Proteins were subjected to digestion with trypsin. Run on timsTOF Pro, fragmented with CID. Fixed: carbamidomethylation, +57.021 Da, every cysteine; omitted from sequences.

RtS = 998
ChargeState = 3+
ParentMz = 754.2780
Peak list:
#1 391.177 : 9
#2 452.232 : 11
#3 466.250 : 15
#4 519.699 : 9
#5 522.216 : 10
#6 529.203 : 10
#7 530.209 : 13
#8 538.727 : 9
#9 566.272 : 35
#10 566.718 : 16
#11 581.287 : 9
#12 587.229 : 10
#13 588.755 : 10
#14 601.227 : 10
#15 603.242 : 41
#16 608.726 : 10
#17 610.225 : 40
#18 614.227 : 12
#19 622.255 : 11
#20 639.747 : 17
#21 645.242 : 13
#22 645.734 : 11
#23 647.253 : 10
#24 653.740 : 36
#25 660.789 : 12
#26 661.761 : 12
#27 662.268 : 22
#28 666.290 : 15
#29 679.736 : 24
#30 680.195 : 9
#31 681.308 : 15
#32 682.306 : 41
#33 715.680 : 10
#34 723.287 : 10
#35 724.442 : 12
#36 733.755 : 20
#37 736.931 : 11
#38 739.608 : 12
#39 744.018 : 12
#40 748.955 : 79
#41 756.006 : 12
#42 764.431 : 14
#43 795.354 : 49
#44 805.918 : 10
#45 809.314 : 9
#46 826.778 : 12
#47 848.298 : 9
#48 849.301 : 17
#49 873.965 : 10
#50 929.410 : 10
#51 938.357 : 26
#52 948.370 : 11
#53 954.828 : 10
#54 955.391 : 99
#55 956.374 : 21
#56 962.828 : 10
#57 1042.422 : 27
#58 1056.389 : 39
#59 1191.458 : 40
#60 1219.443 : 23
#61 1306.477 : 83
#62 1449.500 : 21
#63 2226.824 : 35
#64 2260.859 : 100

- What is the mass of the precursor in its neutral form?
  It is 2259.812 Da, since (m/z − 1.00728) × 3 gives that value.

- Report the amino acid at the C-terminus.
  Arginine, i.e. R.

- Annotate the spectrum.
  452.232: y3; 566.272: y4; 681.308: y5; 795.354: y6; 955.391: y7; 1042.422: y8; 603.242: y9^2; 666.290: b6; 1056.389: b9; 1219.443: b10; 610.225: b10^2; 1306.477: b11; 653.740: b11^2; 733.755: b12^2; 848.298: b14^2; 938.357: y7-NH3; 601.227: b10-H2O^2; 1449.500: b12-NH3; 2260.859: p

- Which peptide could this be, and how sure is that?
  SSRYDGCDDYSCNDNNYR (prob. 99%)